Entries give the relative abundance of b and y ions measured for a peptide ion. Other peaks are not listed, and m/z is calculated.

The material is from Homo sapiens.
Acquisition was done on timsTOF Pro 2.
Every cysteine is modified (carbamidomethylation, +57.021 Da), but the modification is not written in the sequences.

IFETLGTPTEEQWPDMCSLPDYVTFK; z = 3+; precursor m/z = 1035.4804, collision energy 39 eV
261.16	27	b2
395.23	23	y3
494.30	33	y4
604.33	4	b5
615.30	42	y10++
657.36	23	y5
661.36	7	b6
680.82	55	y11++
762.40	28	b7
786.86	100	y13++
869.44	63	y7
879.90	36	y14++
943.93	33	y15++
960.50	30	b9
1069.56	42	y9
1089.55	23	b10
1172.02	76	y19++
1218.59	4	b11
1222.54	23	y20++
1229.59	17	y10
1251.05	30	y21++
1346.65	9	b12
1572.71	40	y13

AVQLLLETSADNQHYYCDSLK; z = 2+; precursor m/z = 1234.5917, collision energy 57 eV
412.26	56	b4
525.34	35	b5
638.42	47	b6
767.47	100	b7
785.35	23	y6
1085.47	50	y8

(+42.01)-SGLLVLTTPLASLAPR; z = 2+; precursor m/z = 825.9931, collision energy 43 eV
272.17	7	y2
456.29	38	y4
512.31	38	b5
543.32	37	y5
614.36	25	y6
824.50	100	y8
827.49	8	b8
925.55	49	y9
1026.59	74	y10
1139.68	17	y11
1238.75	38	y12
1351.83	62	y13

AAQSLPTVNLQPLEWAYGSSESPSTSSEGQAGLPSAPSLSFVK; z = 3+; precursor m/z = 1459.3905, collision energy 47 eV
777.45	56	y7
848.49	100	y8
995.55	85	b10
1032.57	62	y10
1457.69	66	y29++
1627.28	41	y32++

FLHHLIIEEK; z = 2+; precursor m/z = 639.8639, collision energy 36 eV
276.16	35	y2
398.22	100	b3
405.20	62	y3
518.28	41	y4
535.28	42	b4
631.37	52	y5
648.36	48	b5
744.45	68	y6
761.45	69	b6
874.53	51	b7
881.51	39	y7
1003.57	39	b8
1018.57	55	y8
1132.61	47	b9

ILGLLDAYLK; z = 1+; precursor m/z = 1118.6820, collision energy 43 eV
397.28	55	b4
494.30	31	y4
609.32	30	y5
625.39	45	b6
696.43	13	b7
722.41	68	y6
859.49	26	b8
892.51	26	y8
972.58	100	b9

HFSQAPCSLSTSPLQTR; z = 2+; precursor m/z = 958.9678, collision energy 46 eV
285.13	100	b2
372.17	12	b3
404.23	51	y3
500.23	45	b4
571.26	59	b5
614.36	31	y5
668.32	41	b6
701.39	32	y6
802.44	40	y7
889.47	54	y8
915.38	39	b8
1089.59	9	y10
1303.57	41	b12
1346.67	48	y12
1417.71	10	y13
1632.80	9	y15